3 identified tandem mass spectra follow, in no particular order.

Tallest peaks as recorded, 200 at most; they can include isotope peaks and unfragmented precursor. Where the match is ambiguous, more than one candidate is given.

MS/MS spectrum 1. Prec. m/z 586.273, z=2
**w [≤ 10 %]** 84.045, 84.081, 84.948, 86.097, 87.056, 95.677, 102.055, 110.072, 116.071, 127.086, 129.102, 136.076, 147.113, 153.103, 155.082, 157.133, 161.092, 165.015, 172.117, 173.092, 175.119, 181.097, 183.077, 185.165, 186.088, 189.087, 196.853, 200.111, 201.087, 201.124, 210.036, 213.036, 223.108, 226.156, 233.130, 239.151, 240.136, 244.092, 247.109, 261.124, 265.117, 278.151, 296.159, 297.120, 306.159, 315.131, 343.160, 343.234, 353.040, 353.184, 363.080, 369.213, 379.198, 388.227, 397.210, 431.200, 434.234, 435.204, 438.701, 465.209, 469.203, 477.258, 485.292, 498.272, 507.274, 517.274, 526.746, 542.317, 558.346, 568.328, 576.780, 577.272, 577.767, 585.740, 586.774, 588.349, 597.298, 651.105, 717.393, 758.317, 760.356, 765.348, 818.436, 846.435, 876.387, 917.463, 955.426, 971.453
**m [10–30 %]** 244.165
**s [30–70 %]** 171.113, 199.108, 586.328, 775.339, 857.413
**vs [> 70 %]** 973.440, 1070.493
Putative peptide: TPPTPQDEMR, confident
What each peak is: {"973.440": "y8", "1070.493": "y9", "171.113": "a2", "775.339": "y6", "199.108": "b2", "876.387": "y7", "175.119": "y1", "296.159": "b3", "577.272": "precursor-H2O^2", "306.159": "y2", "955.426": "y8-H2O", "435.204": "y3", "526.746": "y9-H2O^2", "244.092": "QD internal", "397.210": "b4", "278.151": "b3-H2O", "102.055": "imm(E)", "172.117": "a2+i", "84.045": "imm(E-H2O)", "200.111": "b2+i", "369.213": "a4", "379.198": "b4-H2O", "181.097": "b2-H2O", "758.317": "y6-NH3", "438.701": "y7^2"}

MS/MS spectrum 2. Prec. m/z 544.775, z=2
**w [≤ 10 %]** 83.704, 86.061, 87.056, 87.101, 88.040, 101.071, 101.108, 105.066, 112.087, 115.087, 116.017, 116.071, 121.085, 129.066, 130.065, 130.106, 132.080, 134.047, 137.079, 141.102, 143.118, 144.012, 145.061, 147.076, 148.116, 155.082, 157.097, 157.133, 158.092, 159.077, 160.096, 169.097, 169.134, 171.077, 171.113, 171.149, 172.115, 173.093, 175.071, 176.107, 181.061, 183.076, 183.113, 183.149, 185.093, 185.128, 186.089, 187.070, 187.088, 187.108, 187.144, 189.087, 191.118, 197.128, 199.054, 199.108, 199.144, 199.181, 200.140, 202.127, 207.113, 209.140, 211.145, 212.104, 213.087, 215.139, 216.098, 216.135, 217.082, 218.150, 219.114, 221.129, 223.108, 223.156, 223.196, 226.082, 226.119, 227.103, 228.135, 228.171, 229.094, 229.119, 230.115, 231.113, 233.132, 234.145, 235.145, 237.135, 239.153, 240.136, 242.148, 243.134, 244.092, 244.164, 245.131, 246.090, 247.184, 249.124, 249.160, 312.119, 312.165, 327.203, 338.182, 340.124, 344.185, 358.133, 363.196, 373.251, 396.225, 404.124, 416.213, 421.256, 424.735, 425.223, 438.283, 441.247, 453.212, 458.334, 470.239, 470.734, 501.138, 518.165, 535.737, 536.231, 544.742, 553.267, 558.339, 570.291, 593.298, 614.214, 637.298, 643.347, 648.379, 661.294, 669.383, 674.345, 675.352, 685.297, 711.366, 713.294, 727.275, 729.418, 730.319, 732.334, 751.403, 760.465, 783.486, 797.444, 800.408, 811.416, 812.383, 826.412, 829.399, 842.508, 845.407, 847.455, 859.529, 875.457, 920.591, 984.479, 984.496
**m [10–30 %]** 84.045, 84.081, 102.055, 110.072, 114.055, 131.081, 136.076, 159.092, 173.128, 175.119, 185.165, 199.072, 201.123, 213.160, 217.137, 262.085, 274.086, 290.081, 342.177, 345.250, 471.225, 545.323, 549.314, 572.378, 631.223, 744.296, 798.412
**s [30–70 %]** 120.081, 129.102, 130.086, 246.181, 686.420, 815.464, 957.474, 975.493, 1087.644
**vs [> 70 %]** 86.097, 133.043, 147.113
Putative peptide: (+42.01)-AC(+57.02)ENNLVVK, confident
What each peak is: {"133.043": "imm(C(cam))", "86.097": "imm(L/I)", "147.113": "y1", "975.493": "y8", "246.181": "y2", "129.102": "y1-H2O", "815.464": "y7", "686.420": "y6", "957.474": "y8-H2O", "130.086": "y1-NH3", "84.081": "imm(K-NH3)", "274.086": "b2", "345.250": "y3", "114.055": "b1", "744.296": "b6", "84.045": "imm(E-H2O)", "102.055": "imm(E)", "342.177": "NNL internal", "572.378": "y5", "441.247": "NNLV internal", "404.124": "C(+57.02)EN internal", "228.171": "y2-H2O", "458.334": "y4", "86.061": "a1", "87.056": "imm(N)", "246.090": "a2", "87.101": "imm(L/I)+i", "358.133": "ENN internal", "247.184": "y2+i", "148.116": "y1+i", "518.165": "C(+57.02)ENN internal", "327.203": "NLV internal", "340.124": "ENN-H2O internal", "101.108": "imm(K)", "727.275": "b6-NH3", "134.047": "imm(C(cam))+i", "130.106": "y1-H2O+i"}

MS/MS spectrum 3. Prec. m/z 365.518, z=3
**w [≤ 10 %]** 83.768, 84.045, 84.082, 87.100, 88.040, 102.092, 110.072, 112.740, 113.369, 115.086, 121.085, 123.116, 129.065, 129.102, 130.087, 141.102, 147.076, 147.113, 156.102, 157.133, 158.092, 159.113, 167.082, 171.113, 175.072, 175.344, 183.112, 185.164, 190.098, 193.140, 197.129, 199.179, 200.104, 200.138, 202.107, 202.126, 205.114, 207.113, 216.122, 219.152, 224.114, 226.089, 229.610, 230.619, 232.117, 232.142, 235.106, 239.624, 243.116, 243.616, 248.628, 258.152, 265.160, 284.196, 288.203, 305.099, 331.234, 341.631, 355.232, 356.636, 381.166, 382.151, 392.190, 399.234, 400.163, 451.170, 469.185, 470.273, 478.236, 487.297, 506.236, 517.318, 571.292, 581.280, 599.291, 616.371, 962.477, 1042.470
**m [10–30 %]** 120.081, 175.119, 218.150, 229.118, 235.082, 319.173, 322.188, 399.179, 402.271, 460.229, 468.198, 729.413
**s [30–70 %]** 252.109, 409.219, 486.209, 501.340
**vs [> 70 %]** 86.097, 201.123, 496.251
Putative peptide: NHFSLSSFR, confident
What each peak is: {"201.123": "SL internal", "86.097": "imm(L/I)", "496.251": "y4", "409.219": "y3", "486.209": "b4", "252.109": "b2", "175.119": "y1", "322.188": "y2", "468.198": "b4-H2O", "399.179": "b3", "120.081": "imm(F)", "235.082": "b2-NH3", "469.185": "b4-NH3", "382.151": "b3-NH3", "207.113": "FS-CO internal", "202.126": "SL internal+i", "581.280": "b5-H2O", "478.236": "y4-H2O", "110.072": "imm(H)", "235.106": "FS internal", "147.076": "SS-CO internal", "599.291": "b5", "239.624": "y4-H2O^2", "87.100": "imm(L/I)+i", "158.092": "y1-NH3", "962.477": "y8-H2O", "248.628": "y4^2", "183.112": "SL-H2O internal", "381.166": "b3-H2O", "175.072": "SS internal", "392.190": "y3-NH3", "205.114": "y3^2", "224.114": "a2", "121.085": "imm(F)+i"}

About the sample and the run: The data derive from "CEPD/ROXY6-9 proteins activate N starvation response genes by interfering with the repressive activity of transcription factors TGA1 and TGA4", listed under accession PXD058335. Species sampled: Arabidopsis thaliana. Cleavage enzyme: trypsin. These spectra were measured on Q Exactive HF. Where isotope peaks gave a fragment's charge, it was converted to its singly charged m/z.